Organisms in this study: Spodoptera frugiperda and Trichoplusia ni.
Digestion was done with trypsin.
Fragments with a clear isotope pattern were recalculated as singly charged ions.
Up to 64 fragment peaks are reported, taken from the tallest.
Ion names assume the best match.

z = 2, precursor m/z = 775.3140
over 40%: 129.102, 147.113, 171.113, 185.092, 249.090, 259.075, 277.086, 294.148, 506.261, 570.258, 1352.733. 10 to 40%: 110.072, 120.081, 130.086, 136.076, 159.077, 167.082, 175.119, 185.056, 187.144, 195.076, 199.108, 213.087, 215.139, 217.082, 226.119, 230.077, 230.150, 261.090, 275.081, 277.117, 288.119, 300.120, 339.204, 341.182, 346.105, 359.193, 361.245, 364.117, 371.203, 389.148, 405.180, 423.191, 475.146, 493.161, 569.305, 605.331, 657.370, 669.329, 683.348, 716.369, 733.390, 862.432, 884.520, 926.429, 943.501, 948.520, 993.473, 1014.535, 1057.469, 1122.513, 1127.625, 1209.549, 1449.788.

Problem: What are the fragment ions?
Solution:
147.11: y1
294.15: y2
423.19: y3
570.26: y4
669.33: y5
926.43: y7
1057.47: y8
277.09: b2
364.12: b3
493.16: b4
129.10: y1-H2O
130.09: y1-NH3
230.15: y2-CH4SO
359.19: y3-CH4SO
405.18: y3-H2O
506.26: y4-CH4SO
605.33: y5-CH4SO
733.39: y6-CH4SO
862.43: y7-CH4SO
993.47: y8-CH4SO
1122.51: y9-CH4SO
1209.55: y10-CH4SO
213.09: b2-CH4SO
259.08: b2-H2O
300.12: b3-CH4SO
346.11: b3-H2O
475.15: b4-H2O
249.09: a2
389.15: int(MEQ)
120.08: Imm-F

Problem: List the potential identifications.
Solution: M[Oxidation]ESEMEQVFEM[Oxidation]K
Confidence: 0.99

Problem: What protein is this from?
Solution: Septin-7 isoform X1 (LOC118274980, A0A9R0EYD4, Spodoptera frugiperda), residues 610 to 621; number of other genes with the same peptide: 2.

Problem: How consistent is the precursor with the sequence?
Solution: Theoretical m/z 775.3146; mass error -0.8 ppm.

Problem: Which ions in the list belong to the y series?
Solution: y1, y2, y3, y4, y5, y7 and y8.

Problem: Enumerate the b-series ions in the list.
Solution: b2, b3 and b4.